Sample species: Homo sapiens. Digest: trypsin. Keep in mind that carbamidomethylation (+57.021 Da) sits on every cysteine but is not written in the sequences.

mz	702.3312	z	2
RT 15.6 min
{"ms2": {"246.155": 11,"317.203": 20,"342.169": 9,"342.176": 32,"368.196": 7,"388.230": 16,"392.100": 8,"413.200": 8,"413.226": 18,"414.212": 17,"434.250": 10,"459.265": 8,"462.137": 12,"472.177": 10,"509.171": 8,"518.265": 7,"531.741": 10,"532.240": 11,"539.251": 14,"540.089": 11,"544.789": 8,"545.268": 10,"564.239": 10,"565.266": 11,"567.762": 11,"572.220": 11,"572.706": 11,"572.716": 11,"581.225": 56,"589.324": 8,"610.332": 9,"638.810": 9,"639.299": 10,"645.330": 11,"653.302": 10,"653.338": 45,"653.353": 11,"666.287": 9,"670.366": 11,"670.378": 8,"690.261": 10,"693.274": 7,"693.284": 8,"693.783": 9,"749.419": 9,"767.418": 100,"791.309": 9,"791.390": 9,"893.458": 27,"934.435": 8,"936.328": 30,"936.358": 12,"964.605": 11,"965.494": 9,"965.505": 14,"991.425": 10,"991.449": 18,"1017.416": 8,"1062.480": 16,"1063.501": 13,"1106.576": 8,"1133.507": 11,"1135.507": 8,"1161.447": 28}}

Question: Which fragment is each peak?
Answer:
246.155,y2 +AR
388.230,y4 +AA
459.265,y5 +A
670.366,y8 +GPG
767.418,y9 +P
991.425,y11 +GS(+79.97)
1062.480,y12 +A
531.741,y12²⁺
1133.507,y13 +A
342.176,b5
791.309,b10
893.458,y11-H3PO4
518.265,y13-H3PO4²⁺
1106.576,y14-H3PO4
539.251,b8-H3PO4
653.338,prec-H3PO4²⁺
532.240,y12²⁺ iso1

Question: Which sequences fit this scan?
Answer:
- GAAAAAGS(+79.97)PGPGAAAAR, 99%

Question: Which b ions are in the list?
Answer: b5 and b10.

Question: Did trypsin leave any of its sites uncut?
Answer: No.

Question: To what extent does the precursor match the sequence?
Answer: The calculated m/z is 702.3250, so the error is +8.8 ppm.

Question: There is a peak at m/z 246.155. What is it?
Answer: For m/z 246.155, the assignment is y2: the last 2 residues (AR), charge 1+.